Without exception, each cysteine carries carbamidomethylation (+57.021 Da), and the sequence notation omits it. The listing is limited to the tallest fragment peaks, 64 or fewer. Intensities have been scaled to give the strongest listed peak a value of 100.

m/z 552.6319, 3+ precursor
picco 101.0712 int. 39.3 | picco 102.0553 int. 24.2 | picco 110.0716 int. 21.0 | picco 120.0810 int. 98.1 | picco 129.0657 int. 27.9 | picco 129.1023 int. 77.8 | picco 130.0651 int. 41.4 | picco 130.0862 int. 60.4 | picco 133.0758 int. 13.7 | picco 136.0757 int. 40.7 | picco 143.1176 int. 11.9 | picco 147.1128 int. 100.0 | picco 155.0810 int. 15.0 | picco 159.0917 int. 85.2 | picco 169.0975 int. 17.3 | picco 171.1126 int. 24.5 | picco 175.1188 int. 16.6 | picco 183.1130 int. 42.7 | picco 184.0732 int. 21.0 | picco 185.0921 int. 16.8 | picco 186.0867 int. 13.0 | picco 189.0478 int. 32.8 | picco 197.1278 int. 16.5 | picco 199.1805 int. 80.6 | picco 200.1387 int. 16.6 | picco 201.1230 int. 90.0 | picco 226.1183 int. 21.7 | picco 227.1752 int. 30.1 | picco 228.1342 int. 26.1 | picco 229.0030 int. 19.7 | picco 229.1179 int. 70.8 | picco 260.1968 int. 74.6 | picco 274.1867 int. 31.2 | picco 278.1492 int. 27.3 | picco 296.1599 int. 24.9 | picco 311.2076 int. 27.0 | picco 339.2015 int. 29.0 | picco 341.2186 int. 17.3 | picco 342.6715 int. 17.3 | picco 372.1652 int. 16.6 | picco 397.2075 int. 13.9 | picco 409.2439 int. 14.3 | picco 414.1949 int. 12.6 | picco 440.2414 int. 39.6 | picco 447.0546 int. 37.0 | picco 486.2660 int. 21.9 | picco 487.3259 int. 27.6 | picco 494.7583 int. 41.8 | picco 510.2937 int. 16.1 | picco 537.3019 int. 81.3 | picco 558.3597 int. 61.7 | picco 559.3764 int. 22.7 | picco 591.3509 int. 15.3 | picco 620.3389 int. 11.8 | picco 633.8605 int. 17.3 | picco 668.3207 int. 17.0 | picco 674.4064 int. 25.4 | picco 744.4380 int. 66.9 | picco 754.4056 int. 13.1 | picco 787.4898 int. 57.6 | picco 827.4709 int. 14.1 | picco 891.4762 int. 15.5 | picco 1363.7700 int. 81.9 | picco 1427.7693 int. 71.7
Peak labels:
* 147.1128 = y1
* 260.1968 = y2
* 487.3259 = y4
* 558.3597 = y5
* 744.4380 = y6
* 891.4762 = y7
* 1427.7693 = y12
* 229.1179 = b2
* 129.1023 = y1-H2O
* 130.0862 = y1-NH3
* 827.4709 = y7-CH4SO
* 1363.7700 = y12-CH4SO
* 201.1230 = a2
* 278.1492 = internal-PPT-H2O
* 296.1599 = internal-PPT
* 341.2186 = internal-NIL
* 372.1652 = internal-WAN
* 409.2439 = internal-PPTL
* 537.3019 = internal-PPTLQ
* 101.0712 = Q immonium
* 159.0917 = W immonium
Potential peptides:
1. IDPPTLQM[Oxidation]WANILK (prob. 0.99)
Calculated mass: 1654.8753 Da
Mass error: -0.8 ppm
Backbone bonds with an ion: 7 of 13
Precursor neutral mass: 1654.874 Da
Residues the ladder does not order: I1-D2, P3-Q7, N11-I12

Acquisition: Taxon: Danio rerio. Sample conditions: material: larval heads. Digest: trypsin. The spectra were recorded on Q Exactive. These are deconvoluted peaks, so an ion of higher charge, the precursor included, can appear at its 1+ m/z.